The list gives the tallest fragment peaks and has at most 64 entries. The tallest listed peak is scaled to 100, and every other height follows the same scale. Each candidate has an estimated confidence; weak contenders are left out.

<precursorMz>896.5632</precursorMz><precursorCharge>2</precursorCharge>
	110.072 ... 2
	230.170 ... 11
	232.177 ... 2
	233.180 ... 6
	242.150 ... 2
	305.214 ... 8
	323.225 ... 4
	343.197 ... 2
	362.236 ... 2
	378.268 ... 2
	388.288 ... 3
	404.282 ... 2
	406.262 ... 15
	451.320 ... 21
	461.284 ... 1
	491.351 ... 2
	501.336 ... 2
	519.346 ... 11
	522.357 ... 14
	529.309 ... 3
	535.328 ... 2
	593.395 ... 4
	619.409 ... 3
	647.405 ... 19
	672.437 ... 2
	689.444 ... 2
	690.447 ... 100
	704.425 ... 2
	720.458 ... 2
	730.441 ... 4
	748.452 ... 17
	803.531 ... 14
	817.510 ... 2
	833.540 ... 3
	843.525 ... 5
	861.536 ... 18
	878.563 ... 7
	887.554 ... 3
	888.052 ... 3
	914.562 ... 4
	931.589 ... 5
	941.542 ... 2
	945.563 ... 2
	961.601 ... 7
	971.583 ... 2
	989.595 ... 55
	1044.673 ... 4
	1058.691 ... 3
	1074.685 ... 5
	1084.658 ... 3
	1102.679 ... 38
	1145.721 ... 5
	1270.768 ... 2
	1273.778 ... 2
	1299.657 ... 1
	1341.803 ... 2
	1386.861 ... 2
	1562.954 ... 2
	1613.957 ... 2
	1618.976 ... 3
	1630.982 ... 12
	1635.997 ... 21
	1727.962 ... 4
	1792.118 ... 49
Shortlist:
* [+304.2071]-TLQTLQIPAAK[+304.2071] (99%)
Elemental formula: C69[13C]14H144N16[15N]4O22
Calculated mass: 1791.1115 Da
Precursor mass error: +0.2 ppm
Matched intensity: 82%
Bonds covered: 10 of 10
From protein: Ras GTPase-activating-like protein IQGAP1 isoform X1 (IQGAP1, A0A9F2WI77)
Residues: 506-516
Taxon: Python bivittatus
Measured neutral mass: 1791.112 Da
Order taken from the database: none
Annotated peaks: 242.150 [int LQ]; 305.214 [whole tag]; 343.197 [int LQT]; 378.268 [a1]; 406.262 [b1]; 451.320 [y1]; 491.351 [a2]; 501.336 [b2-H2O]; 519.346 [b2]; 522.357 [y2]; 593.395 [y3]; 619.409 [a3]; 647.405 [b3]; 672.437 [y4-H2O]; 690.447 [y4]; 720.458 [a4]; 730.441 [b4-H2O]; 748.452 [b4]; 803.531 [y5]; 833.540 [a5]; 843.525 [b5-H2O]; 861.536 [b5]; 887.554 [p-H2O 2+]; 888.052 [p-NH3 2+]; 914.562 [y6-NH3]; 931.589 [y6]; 961.601 [a6]; 971.583 [b6-H2O]; 989.595 [b6]; 1044.673 [y7]; 1074.685 [a7]; 1084.658 [b7-H2O]; 1102.679 [b7]; 1145.721 [y8]; 1270.768 [b9]; 1273.778 [y9]; 1341.803 [b10]; 1386.861 [y10]; 1792.118 [p]

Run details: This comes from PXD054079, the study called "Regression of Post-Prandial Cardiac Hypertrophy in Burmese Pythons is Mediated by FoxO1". The sample analysed here came from Python bivittatus. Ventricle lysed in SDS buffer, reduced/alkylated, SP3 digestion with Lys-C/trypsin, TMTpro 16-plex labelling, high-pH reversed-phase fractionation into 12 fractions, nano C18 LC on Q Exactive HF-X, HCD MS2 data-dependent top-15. Conditions of this sample: material: heart ventricle tissue; mixed: pooled feeding timepoints (TMT multiplex). Digested with trypsin. Spectrometer: Q Exactive HF-X. Fragments with a clear isotope pattern were recalculated as singly charged ions.